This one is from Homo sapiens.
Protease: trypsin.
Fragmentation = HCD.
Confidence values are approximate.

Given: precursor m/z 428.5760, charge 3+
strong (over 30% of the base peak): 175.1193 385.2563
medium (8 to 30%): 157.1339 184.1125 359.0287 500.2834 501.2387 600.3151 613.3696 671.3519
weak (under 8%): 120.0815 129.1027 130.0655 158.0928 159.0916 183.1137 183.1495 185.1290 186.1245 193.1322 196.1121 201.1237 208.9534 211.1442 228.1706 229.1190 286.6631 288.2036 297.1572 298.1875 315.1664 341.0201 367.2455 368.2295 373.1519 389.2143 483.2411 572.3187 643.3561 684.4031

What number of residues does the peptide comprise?
The peptide is 11 residues long.

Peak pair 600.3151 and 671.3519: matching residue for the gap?
Gap: 71.0368 | Match: alanine (A) | Residue mass: 71.0371

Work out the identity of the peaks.
y1 +R at 175.12, y2 +L at 288.20, y3 +P at 385.26, y3²⁺ at 193.13, y4 +N(+0.98) at 500.28, y5 +L at 613.37, y6 +A at 684.40, b2 +KG at 186.12, b3 +E at 315.17, b5 +WV at 600.32, b6 +A at 671.35, y1-NH3 at 158.09, y3-H2O at 367.25, y3-NH3 at 368.23, b3-H2O at 297.16, b4-H2O at 483.24, a5 at 572.32, a6 at 643.36, internal AL-CO at 157.13, internal PL-CO at 183.15, internal AL at 185.13, internal LN(+0.98)-CO at 201.12, internal PL at 211.14, internal LN(+0.98) at 229.12, internal GEW at 373.15, immonium W at 159.09

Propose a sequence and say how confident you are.
KGEWVALN(+0.98)PLR [confident, 99%]

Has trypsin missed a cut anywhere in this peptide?
1 (after K1).

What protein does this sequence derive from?
Complement factor H (CFH, P08603), residues 68 to 78.

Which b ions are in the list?
b2, b3, b5 and b6.

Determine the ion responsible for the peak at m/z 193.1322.
It is y3²⁺ at m/z 193.1322: the last 3 residues (PLR), charge 2+.